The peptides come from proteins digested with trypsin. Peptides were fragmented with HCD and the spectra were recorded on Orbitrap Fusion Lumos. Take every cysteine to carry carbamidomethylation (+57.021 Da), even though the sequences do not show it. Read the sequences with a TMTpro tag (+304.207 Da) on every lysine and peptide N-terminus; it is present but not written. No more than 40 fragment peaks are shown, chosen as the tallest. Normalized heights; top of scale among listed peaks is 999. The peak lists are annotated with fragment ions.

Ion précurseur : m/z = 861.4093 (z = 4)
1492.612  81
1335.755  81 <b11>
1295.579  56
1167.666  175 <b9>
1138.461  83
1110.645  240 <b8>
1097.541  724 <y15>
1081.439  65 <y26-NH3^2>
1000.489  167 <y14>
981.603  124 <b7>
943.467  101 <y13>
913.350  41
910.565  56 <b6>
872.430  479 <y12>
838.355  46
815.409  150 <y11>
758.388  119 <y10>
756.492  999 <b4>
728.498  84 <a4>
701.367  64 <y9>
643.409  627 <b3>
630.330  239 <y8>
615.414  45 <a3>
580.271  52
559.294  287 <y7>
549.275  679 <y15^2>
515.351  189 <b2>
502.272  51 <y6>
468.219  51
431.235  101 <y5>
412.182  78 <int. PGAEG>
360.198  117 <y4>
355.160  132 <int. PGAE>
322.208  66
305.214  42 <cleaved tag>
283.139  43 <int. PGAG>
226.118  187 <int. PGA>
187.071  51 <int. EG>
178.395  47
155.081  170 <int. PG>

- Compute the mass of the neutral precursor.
  3441.608 Da. Working: subtract the proton mass 1.00728 from the m/z, then multiply by 4.

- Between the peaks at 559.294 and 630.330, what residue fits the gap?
  For a gap of 71.036, the match is alanine (A), with residue mass 71.037.

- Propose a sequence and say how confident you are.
  PLQLPGAEGPAIS(+79.97)DGEEGGGEPGAGGGAAGAAGAGR (0.99)

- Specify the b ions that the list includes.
  b2, b3, b4, b6, b7, b8, b9 and b11.